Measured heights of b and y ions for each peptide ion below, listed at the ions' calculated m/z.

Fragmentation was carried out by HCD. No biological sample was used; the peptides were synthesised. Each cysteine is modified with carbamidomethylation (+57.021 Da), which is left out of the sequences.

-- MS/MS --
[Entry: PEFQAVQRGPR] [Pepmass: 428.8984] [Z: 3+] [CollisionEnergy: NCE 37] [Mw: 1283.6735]
# Mass|Height|annotation
165.100|21|y3(2+)
175.119|27|y1
227.103|27|b2
243.151|2|y4(2+)
272.172|8|y2
307.180|2|y5(2+)
329.193|27|y3
356.714|5|y6(2+)
374.171|3|b3
392.233|18|y7(2+)
456.262|33|y8(2+)
485.294|2|y4
502.230|2|b4
529.796|100|y9(2+)
573.267|2|b5
594.318|89|y10(2+)
613.353|5|y5
712.421|4|y6
783.458|10|y7
911.517|4|y8
1013.516|2|b9

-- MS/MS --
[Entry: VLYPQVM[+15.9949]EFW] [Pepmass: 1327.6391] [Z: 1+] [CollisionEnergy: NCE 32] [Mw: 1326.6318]
# Mass|Height|annotation
205.097|22|y1
213.160|36|b2
352.166|35|y2
376.223|16|b3
628.244|17|y4
727.312|19|y5
952.423|100|y7
976.481|9|b8
1115.487|18|y8

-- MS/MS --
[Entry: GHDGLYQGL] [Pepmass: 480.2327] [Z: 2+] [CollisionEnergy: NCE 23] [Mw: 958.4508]
# Mass|Height|annotation
132.102|39|y1
189.123|87|y2
195.088|3|b2
310.115|2|b3
317.182|14|y3
322.145|9|b6(2+)
367.136|3|b4
386.175|11|b7(2+)
414.685|15|b8(2+)
480.220|49|b5
643.283|71|b6
771.342|100|b7
828.363|45|b8

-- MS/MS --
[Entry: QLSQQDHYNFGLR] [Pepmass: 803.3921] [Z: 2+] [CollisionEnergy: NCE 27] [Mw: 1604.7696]
# Mass|Height|annotation
175.119|13|y1
345.224|9|y3
492.293|12|y4
606.336|33|y5
639.305|13|y10(2+)
682.821|29|y11(2+)
739.363|100|y12(2+)
769.399|41|y6
906.458|31|y7
1021.485|26|y8
1149.544|11|y9

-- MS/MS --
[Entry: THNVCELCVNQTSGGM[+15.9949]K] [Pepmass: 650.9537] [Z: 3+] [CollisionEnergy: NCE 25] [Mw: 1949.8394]
# Mass|Height|annotation
147.113|4|y1
239.114|12|b2
294.148|4|y2
298.639|1|y6(2+)
306.632|2|b5(2+)
351.170|4|y3
353.157|5|b3
362.668|3|y7(2+)
371.153|18|b6(2+)
408.191|14|y4
419.690|14|y8(2+)
427.695|26|b7(2+)
452.225|18|b4
469.224|12|y9(2+)
495.223|41|y5
507.710|41|b8(2+)
549.239|17|y10(2+)
557.244|11|b9(2+)
596.271|72|y6
605.781|5|y11(2+)
612.256|15|b5
614.266|9|b10(2+)
678.295|20|b11(2+)
724.329|33|y7
728.819|14|b12(2+)
741.298|71|b6
750.318|2|y13(2+)
772.335|1|b13(2+)
838.372|100|y8
854.383|75|b7
937.441|41|y9
1014.413|58|b8
1097.471|27|y10
1113.482|26|b9
1210.555|2|y11
1227.525|7|b10

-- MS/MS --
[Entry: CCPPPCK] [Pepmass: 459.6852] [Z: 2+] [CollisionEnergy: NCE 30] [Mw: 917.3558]
# Mass|Height|annotation
147.113|10|y1
299.655|5|y5(2+)
307.143|5|y2
321.069|27|b2
404.196|21|y3
501.249|36|y4
598.302|100|y5

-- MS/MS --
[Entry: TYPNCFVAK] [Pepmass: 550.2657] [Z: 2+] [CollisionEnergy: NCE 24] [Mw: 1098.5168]
# Mass|Height|annotation
147.113|1|y1
218.150|1|y2
265.118|18|b2
317.218|1|y3
418.210|100|y7(2+)
464.287|1|y4
499.742|3|y8(2+)
624.317|2|y5
738.360|3|y6
835.413|78|y7

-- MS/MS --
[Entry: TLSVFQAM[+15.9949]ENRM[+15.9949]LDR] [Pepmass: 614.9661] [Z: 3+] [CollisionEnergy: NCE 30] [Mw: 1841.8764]
# Mass|Height|annotation
175.119|15|y1
215.139|40|b2
302.171|10|b3
475.230|1|y7(2+)
548.747|1|y8(2+)
584.266|11|y9(2+)
648.295|11|y10(2+)
721.829|43|y11(2+)
771.364|16|y12(2+)
814.880|100|y13(2+)
871.422|3|y14(2+)

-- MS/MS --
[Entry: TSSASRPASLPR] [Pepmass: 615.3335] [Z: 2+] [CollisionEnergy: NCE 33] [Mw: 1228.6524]
# Mass|Height|annotation
175.119|39|y1
189.087|16|b2
272.172|20|y2
276.119|5|b3
385.256|5|y3
442.259|4|y8(2+)
472.288|5|y4
477.778|4|y9(2+)
521.294|6|y10(2+)
564.810|6|y11(2+)
590.289|32|b6
640.378|100|y6
758.379|5|b8
845.411|10|b9
958.495|49|b10
1055.548|11|b11

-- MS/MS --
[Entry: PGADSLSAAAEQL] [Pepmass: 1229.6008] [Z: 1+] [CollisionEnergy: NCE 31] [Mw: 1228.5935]
# Mass|Height|annotation
155.081|5|b2
226.119|15|b3
260.160|7|y2
341.146|100|b4
389.203|3|y3
428.178|27|b5
460.240|2|y4
541.262|26|b6
602.314|3|y6
628.294|27|b7
689.346|2|y7
699.331|30|b8
770.368|49|b9
841.405|28|b10
970.448|33|b11
1098.506|17|b12

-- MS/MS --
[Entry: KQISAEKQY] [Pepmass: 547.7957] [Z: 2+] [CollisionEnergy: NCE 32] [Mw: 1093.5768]
# Mass|Height|annotation
182.081|25|y1
257.161|26|b2
310.140|30|y2
329.182|10|b6(2+)
370.245|33|b3
393.229|8|b7(2+)
438.235|35|y3
457.259|49|b8(2+)
528.314|20|b5
567.277|11|y4
638.314|15|y5
657.357|98|b6
725.346|46|y6
785.452|100|b7
838.430|57|y7
913.510|5|b8
966.489|23|y8

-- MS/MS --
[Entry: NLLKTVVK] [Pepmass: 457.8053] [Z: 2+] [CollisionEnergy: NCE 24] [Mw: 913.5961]
# Mass|Height|annotation
147.113|36|y1
228.134|34|b2
246.181|7|y2
341.218|15|b3
344.242|5|y6(2+)
345.250|2|y3
400.784|23|y7(2+)
446.297|16|y4
570.361|3|b5
574.392|35|y5
669.429|11|b6
687.476|100|y6
768.498|14|b7
800.560|5|y7

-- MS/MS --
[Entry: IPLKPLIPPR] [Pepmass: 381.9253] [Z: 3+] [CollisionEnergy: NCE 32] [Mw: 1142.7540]
# Mass|Height|annotation
175.119|17|y1
185.116|9|y3(2+)
211.144|21|b2
226.665|1|b4(2+)
272.172|12|y2
275.192|2|b5(2+)
324.228|4|b3
331.734|3|b6(2+)
346.726|8|y6(2+)
369.224|75|y3
410.774|9|y7(2+)
452.323|6|b4
467.316|1|y8(2+)
482.309|11|y4
515.842|4|y9(2+)
549.376|7|b5
595.393|7|y5
662.460|8|b6
692.445|100|y6
775.544|1|b7
820.540|8|y7
933.624|2|y8